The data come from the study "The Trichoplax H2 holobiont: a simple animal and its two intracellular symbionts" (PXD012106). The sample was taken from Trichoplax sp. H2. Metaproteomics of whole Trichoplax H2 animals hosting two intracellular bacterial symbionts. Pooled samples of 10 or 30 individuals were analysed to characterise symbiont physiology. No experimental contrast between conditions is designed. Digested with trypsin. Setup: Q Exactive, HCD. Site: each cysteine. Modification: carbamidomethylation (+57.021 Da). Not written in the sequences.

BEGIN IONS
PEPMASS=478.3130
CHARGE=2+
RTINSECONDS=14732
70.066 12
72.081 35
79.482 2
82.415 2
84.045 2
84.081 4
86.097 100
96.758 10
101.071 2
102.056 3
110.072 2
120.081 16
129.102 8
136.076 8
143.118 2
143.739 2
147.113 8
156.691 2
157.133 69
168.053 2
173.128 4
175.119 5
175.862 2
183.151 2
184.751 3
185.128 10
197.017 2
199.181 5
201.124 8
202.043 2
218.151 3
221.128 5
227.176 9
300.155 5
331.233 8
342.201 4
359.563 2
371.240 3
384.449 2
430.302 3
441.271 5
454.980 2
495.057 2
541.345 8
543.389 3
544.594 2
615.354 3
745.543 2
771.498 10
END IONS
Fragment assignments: 147.113 (y1+ +K), 218.151 (y2+ +A), 331.233 (y3+ +L), 430.302 (y4+ +V), 543.389 (y5+ +L), 771.498 (y7+ +DL), 185.128 (b2+ +AI), 300.155 (b3+ +D), 129.102 (y1-H2O+), 201.124 (y2-NH3+), 157.133 (a2+), 199.181 (int LL-CO), 227.176 (int LL), 342.201 (int IDL), 441.271 (int DLLV), 72.081 (imm(V)), 84.081 (imm(K-NH3)), 86.097 (imm(L/I))
Proposed sequence: AIDLLVLAK (very strong)
Theoretical neutral mass: 954.6114 Da; Precursor error: +0.1 ppm; Cleavages seen: 7 of 8; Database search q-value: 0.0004; Observed mass: 954.611 Da; Order taken from the database: A1-I2